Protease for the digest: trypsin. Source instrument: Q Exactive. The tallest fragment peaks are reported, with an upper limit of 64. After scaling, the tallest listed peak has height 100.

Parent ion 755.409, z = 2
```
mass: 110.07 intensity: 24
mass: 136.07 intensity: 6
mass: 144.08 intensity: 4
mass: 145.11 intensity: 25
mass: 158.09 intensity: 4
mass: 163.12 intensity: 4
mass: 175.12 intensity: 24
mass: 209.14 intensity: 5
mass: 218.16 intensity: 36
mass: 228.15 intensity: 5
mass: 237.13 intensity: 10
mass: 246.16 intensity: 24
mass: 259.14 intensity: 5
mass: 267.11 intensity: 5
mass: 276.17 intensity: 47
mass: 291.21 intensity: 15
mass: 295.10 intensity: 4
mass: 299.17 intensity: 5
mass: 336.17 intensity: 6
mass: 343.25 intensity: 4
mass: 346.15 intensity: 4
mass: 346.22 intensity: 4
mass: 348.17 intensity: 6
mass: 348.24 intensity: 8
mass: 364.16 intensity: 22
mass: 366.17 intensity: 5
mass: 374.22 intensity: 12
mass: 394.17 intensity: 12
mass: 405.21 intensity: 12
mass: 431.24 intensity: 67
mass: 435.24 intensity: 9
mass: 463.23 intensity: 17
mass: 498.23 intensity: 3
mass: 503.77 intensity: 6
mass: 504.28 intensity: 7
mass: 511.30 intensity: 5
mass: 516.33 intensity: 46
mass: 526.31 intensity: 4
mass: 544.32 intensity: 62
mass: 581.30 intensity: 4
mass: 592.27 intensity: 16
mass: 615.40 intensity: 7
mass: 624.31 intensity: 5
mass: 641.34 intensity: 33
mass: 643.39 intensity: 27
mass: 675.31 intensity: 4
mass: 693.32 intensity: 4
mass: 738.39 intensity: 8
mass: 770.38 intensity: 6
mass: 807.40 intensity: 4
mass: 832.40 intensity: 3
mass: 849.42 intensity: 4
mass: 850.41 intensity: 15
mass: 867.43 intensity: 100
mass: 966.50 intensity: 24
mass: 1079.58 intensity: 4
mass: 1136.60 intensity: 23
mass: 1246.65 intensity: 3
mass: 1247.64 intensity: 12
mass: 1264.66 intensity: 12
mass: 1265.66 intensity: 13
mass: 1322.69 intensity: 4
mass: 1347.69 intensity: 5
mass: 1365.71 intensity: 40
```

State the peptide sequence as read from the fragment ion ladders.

The precursor appears at m/z 755.409 with charge 2+; its neutral mass is 1508.803 Da.

Starting from water plus a proton (19.018), the y series reads from the C-terminus:
y1 175.12: +156.10 = R
y2 276.17: +101.05 = T
y3 405.21: +129.04 = E
y4 504.28: +99.07 = V
y5 641.34: +137.06 = H
y6 770.38: +129.04 = E
y7 867.43: +97.05 = P
y8 966.50: +99.07 = V
y9 1079.58: +113.08 = L/I
y10 1136.60: +57.02 = G
y11 1264.66: +128.06 = Q
From the end of the y ladder to the whole peptide (MH+): 245.15 = T with the terminal +144.10

The b series is read from the N-terminus and starts from a proton (1.007):
b1 246.16: +245.15 = T with the terminal +144.10
b2 374.22: +128.06 = Q
b3 431.24: +57.02 = G
b4 544.32: +113.08 = L/I
b5 643.39: +99.07 = V

The matched peptide reads (itraq4)-TQGLVPEHVETR and has a calculated mass of 1508.807 Da. Note that the steps do not separate L from I.

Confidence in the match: very high
Fragment ions: 175.12 (y1) | 276.17 (y2) | 405.21 (y3) | 504.28 (y4) | 641.34 (y5) | 770.38 (y6) | 867.43 (y7) | 966.50 (y8) | 1079.58 (y9) | 1136.60 (y10) | 1264.66 (y11) | 246.16 (b1) | 374.22 (b2) | 431.24 (b3) | 544.32 (b4) | 643.39 (b5) | 503.77 (b8++) | 158.09 (y1-NH3) | 259.14 (y2-NH3) | 624.31 (y5-NH3) | 849.42 (y7-H2O) | 850.41 (y7-NH3) | 1246.65 (y11-H2O) | 1247.64 (y11-NH3) | 526.31 (b4-H2O) | 218.16 (a1) | 346.22 (a2) | 516.33 (a4) | 615.40 (a5) | 209.14 (HV-CO internal) | 237.13 (HV internal) | 267.11 (EH internal) | 299.17 (QGL internal) | 346.15 (PEH-H2O internal) | 348.17 (EHV-H2O internal) | 364.16 (PEH internal) | 366.17 (EHV internal) | 463.23 (VPEH internal) | 592.27 (PEHVE internal) | 693.32 (PEHVET internal) | 110.07 (imm. H) | 145.11 (tag ion) | 1265.66 (y11 iso1)